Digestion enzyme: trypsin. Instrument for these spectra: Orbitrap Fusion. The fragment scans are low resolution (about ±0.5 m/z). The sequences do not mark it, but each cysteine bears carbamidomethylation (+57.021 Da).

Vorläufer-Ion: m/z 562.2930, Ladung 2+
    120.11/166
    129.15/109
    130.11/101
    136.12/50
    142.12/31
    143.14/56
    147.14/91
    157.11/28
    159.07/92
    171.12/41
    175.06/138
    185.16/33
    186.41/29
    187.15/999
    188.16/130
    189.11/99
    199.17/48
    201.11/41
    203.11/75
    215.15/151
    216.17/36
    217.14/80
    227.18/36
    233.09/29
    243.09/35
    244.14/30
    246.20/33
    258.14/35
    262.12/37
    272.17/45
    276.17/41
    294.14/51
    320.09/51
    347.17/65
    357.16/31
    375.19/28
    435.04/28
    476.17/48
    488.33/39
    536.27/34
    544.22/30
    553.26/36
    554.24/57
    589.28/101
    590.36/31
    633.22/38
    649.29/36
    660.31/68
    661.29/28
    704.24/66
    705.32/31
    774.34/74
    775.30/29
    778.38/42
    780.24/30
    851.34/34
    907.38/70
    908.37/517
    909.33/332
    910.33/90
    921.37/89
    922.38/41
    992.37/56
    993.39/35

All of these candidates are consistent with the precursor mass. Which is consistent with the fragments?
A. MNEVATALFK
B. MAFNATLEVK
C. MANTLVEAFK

B (MAFNATLEVK). Matched b and y ions: 5 for A, 10 for B and 5 for C.

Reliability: 0.99
Fragment matches: 120.11 imm(F); 175.06 a2; 129.15 y1-H2O; 589.28 y5; 147.14 y1; 921.37 y8; 203.11 b2; 774.34 y7; 660.31 y6; 992.37 y9; 922.38 y8 isotope; 488.33 y4; 993.39 y9 isotope; 246.20 y2; 590.36 y5 isotope; 357.16 y3-H2O; 775.30 y7 isotope; 375.19 y3; 661.29 y6 isotope